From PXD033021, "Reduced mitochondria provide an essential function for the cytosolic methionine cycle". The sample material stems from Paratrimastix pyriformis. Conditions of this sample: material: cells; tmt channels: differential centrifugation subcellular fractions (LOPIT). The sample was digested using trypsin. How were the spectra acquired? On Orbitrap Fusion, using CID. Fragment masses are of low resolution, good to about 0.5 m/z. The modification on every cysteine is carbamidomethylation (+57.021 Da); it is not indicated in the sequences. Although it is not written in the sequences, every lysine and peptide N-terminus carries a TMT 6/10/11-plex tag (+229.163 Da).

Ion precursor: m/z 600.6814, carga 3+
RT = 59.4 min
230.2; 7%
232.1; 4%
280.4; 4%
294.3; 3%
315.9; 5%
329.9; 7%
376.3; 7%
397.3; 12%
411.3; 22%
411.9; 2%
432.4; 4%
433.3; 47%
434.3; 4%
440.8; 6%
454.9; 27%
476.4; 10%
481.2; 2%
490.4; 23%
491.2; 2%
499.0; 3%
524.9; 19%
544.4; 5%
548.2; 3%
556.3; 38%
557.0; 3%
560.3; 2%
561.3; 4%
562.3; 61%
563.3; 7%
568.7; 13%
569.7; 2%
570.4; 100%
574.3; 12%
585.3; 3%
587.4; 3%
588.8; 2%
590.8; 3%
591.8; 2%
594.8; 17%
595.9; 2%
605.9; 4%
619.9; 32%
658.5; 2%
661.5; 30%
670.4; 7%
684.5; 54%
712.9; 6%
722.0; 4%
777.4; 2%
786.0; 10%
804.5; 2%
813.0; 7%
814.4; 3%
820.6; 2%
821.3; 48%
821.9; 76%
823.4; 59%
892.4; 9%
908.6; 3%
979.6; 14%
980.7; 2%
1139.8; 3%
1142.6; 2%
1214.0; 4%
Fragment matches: 376.3 [y1] | 433.3 [y2] | 562.3 [y3] | 661.5 [y4] | 821.3 [y5] | 892.4 [y6] | 1142.6 [y8] | 587.4 [b1] | 294.3 [b1(2+)] | 658.5 [b2] | 329.9 [b2(2+)] | 908.6 [b4] | 454.9 [b4(2+)] | 1139.8 [b6] | 570.4 [b6(2+)] | 619.9 [b7(2+)] | 684.5 [b8(2+)] | 712.9 [b9(2+)] | 544.4 [y3-H2O] | 411.3 [y5(2+) or b3(2+)] | 490.4 [y7(2+) or b5(2+)] | 979.6 [b5 or y7] | 594.8 [p-H2O(3+)] | 434.3 [y2 isotope] | 563.3 [y3 isotope]
What it could be:
1. KAYSACVEGK (99%)
Modified residues: only the fixed ones
Matched intensity: 61%
Source protein: Tyrosine-protein kinase ephrin type A/B receptor-like domain-containing protein (PAPYR_9909, A0ABQ8UAX9)
Observed mass: 1799.022 Da